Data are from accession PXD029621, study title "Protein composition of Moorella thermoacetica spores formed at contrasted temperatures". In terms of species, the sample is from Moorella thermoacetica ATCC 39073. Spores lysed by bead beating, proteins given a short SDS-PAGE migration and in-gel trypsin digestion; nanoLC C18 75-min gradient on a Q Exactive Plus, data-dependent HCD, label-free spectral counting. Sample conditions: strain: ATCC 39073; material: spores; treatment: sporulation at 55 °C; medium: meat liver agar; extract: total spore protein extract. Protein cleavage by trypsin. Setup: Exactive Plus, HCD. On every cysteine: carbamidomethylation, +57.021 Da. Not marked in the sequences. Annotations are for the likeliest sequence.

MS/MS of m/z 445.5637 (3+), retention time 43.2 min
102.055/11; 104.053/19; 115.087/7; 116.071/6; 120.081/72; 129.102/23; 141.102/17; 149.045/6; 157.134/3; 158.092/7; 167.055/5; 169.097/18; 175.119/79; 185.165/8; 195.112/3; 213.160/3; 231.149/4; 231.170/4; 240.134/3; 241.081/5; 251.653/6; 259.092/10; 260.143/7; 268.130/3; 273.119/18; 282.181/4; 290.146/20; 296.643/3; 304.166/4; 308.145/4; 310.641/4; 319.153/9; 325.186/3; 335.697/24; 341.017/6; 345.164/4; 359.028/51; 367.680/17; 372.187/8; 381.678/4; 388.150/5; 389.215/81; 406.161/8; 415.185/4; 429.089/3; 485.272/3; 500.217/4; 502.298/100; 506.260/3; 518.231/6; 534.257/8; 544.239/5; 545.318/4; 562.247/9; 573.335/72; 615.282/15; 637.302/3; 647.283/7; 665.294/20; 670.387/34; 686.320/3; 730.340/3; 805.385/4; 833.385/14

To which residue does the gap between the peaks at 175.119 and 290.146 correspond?
Spacing 115.027 -> aspartate (D), residue mass 115.027.

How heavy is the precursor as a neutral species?
Neutral mass = 3 × (m/z − 1.00728) = 1333.669 Da.

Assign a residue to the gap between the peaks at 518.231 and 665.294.
Taking the difference yields 147.063, in agreement with phenylalanine (F), residue mass 147.068.

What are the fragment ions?
175.119 = y1, 290.146 = y2, 389.215 = y3, 195.112 = y3++, 502.298 = y4, 251.653 = y4++, 573.335 = y5, 670.387 = y6, 335.697 = y6++, 260.143 = b2, 518.231 = b4, 665.294 = b5, 381.678 = b6++, 833.385 = b7, 158.092 = y1-NH3, 273.119 = y2-NH3, 372.187 = y3-NH3, 485.272 = y4-NH3, 500.217 = b4-H2O, 647.283 = b5-H2O, 637.302 = a5, 141.102 = PA-CO internal, 169.097 = PA internal, 185.165 = IV-CO internal, 213.160 = IV internal, 241.081 = EE-H2O internal, 259.092 = EE internal, 282.181 = PAI internal, 388.150 = EEF-H2O internal, 406.161 = EEF internal, 534.257 = KEEF internal, 102.055 = Imm-E, 104.053 = Imm-M, 120.081 = Imm-F

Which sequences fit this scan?
1. MKEEFPAIVDR | highly likely